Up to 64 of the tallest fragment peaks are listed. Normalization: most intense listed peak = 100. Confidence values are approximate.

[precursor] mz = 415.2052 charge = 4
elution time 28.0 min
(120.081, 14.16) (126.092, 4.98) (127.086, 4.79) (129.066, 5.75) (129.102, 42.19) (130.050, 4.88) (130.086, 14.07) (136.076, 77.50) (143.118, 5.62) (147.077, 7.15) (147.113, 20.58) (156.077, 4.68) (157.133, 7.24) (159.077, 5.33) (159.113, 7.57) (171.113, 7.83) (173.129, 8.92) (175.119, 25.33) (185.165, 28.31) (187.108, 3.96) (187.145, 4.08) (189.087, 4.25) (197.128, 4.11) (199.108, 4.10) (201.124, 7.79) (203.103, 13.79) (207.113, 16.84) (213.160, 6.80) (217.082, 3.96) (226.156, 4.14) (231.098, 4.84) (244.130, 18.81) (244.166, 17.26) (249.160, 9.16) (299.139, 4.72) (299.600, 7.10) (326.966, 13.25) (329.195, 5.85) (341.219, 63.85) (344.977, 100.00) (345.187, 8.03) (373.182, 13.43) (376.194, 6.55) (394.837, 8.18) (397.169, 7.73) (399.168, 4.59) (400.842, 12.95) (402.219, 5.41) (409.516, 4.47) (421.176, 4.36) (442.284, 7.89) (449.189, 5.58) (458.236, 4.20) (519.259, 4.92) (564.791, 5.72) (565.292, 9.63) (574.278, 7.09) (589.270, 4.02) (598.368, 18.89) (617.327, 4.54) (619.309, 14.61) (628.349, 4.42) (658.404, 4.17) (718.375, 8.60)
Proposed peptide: AYYISEQTSHHPPK, 0.85 / something unlisted, 0.15
Mods: none | Theoretical neutral mass: 1656.7896 Da | Explained intensity: 34% | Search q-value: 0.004 | Neutral mass: 1656.792 Da | Termini: one end was not made by the enzyme
What each peak is: y1-H2O 129.102 | y1-NH3 130.086 | Imm-Y 136.076 | y1 147.113 | y3++ 171.113 | a2 207.113 | y2-H2O 226.156 | y2 244.166 | y3 341.219 | y10++ 574.278

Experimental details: The biological source of the sample is Sporothrix sp. The protease used was trypsin. Tandem mass spectra were obtained on Orbitrap Exploris 480 by means of HCD fragmentation.